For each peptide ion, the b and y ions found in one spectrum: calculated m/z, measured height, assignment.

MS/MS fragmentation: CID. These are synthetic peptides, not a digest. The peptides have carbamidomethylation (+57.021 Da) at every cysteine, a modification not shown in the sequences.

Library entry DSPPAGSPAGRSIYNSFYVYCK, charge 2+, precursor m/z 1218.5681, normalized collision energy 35
470.207 100% (y3); 1968.927 100% (y17);
569.275 75% (y4); 732.339 50% (y5);
912.941 50% (y15²⁺); 966.439 50% (y7);
984.967 50% (y17²⁺); 1080.507 50% (b12);
1356.629 50% (y10); 1966.929 50% (b19);
879.407 25% (y6); 934.434 25% (b18²⁺);
983.968 25% (b19²⁺); 1065.500 25% (b20²⁺);
1193.591 25% (b13); 1243.545 25% (y9);
1470.697 25% (b15); 1704.798 25% (b17);
1824.874 25% (y15); 1867.861 25% (b18)

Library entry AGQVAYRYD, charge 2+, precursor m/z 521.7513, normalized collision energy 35
687.310 100% (y5); 616.273 72% (y4);
786.378 42% (y6); 427.230 37% (b5);
356.193 30% (b4); 455.233 29% (b8²⁺);
746.394 29% (b7); 257.124 26% (b3);
453.209 26% (y3); 457.722 20% (y7²⁺);
297.108 18% (y2); 590.293 14% (b6);
909.458 7% (b8); 373.701 5% (b7²⁺);
486.233 5% (y8²⁺); 344.158 1% (y5²⁺);
393.693 1% (y6²⁺)

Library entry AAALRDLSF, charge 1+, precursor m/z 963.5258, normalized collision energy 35
598.331 100% (b6); 798.447 65% (b8);
483.304 49% (b5); 711.415 28% (b7);
821.452 23% (y7); 750.414 19% (y6);
327.203 12% (b4); 637.330 12% (y5);
481.229 5% (y4); 892.489 5% (y8)